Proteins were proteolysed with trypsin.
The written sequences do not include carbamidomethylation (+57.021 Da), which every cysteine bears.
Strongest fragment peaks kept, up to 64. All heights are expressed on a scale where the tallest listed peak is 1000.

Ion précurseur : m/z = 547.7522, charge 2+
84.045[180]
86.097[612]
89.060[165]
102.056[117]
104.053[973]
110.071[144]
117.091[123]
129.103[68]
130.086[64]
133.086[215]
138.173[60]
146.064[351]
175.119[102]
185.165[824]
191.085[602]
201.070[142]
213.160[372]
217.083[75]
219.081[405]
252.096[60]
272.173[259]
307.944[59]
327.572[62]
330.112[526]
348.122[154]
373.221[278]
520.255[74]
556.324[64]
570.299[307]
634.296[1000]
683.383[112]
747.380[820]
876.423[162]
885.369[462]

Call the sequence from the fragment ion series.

The neutral mass calculated from the precursor m/z 547.7522 and charge 2+ is 1093.490 Da.

y ladder (C-terminus first), start = water + proton (19.018):
y1 175.119: +156.101 = R
y2 272.173: +97.054 = P
y3 373.221: +101.048 = T
y4 520.255: +147.034 = M(+15.99)
y5 634.296: +114.041 = N
y6 747.380: +113.084 = L/I
y7 876.423: +129.043 = E
Step from the last y ion to MH+: 218.07 = a gap that fits A + M(+15.99), or M + S (order open)

b ions in order from the N-terminus, measured from a proton (1.007):
b2 219.081: +218.074 = a gap that fits A + M(+15.99), or M + S (order open)
b3 348.122: +129.041 = E

Partial sequence: <218.074>ELNM[Oxidation]TPR. L stands for leucine or isoleucine, which have the same mass.

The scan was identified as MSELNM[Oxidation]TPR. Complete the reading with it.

The gap of 218.074 is MS, calculated 218.073.
Peptide mass: 1093.490 Da (calculated).

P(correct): 99%
What each peak is:
| m/z | ion |
|---|---|
| 634.296 | y5 |
| 104.053 | imm(M) |
| 747.380 | y6 |
| 86.097 | imm(L/I) |
| 191.085 | a2 |
| 330.112 | b3-H2O |
| 219.081 | b2 |
| 570.299 | y5-CH4SO |
| 373.221 | y3 |
| 272.173 | y2 |
| 84.045 | imm(E-H2O) |
| 876.423 | y7 |
| 348.122 | b3 |
| 201.070 | b2-H2O |
| 102.056 | imm(E) |
| 683.383 | y6-CH4SO |
| 175.119 | y1 |
| 217.083 | int(SE) |
| 520.255 | y4 |